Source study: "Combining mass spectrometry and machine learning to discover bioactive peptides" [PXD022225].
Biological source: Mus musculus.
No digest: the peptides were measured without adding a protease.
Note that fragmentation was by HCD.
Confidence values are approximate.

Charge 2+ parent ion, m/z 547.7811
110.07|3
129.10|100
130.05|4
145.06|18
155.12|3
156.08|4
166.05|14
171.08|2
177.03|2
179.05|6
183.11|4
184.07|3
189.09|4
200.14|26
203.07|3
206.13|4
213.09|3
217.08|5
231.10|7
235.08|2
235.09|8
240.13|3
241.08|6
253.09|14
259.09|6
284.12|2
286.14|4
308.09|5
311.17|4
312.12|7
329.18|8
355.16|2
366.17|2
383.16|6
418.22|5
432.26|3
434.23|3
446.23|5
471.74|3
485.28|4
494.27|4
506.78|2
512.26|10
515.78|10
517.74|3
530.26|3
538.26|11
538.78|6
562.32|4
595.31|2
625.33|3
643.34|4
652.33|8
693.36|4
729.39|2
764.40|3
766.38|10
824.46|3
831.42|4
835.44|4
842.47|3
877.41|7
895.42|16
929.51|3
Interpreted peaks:
166.05 y1
183.11 b2-17
189.09 y2-64
200.14 b2
235.08 y2-18
253.09 y2
311.17 b3-18
329.18 b3
366.17 y3
494.27 y4
512.26 y9(2+)
515.78 prec-64(2+)
538.78 prec-18(2+)
595.31 y5
652.33 y6
729.39 b7
766.38 y7
824.46 b8-18
831.42 y8-64
842.47 b8
877.41 y8-18
895.42 y8
929.51 b9
ID: AKENGTKLSM(+15.99)
Conf.: 99%
Molecular formula: C44H79N13O17S
Monoisotopic mass: 1093.5438 Da
Precursor mass error: +3.5 ppm
Bonds covered: 9 of 9
Measured neutral mass: 1093.548 Da
Order taken from the database: none